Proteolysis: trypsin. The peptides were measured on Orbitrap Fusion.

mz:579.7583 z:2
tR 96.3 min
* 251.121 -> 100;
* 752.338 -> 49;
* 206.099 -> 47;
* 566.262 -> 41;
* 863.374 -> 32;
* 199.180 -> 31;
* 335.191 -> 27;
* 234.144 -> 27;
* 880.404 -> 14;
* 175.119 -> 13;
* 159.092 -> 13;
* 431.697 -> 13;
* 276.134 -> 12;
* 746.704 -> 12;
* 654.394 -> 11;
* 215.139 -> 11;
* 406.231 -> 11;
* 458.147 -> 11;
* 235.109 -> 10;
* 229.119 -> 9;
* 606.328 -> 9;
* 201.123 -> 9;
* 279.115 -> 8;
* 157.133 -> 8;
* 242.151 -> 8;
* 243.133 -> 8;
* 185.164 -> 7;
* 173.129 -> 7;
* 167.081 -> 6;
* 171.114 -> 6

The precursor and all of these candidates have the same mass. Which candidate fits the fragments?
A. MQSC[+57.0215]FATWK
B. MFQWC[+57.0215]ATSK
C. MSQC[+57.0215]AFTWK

Choice B (MFQWC[+57.0215]ATSK). Matched b and y ion counts: 0 for A, 7 for B and 0 for C.

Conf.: confident, 99%
Ions assigned: 234.144 [y2], 335.191 [y3], 406.231 [y4], 566.262 [y5], 752.338 [y6], 880.404 [y7], 279.115 [b2], 863.374 [y7-NH3], 431.697 [y7-H2O++], 251.121 [a2], 276.134 [internal-FQ], 159.092 [W immonium]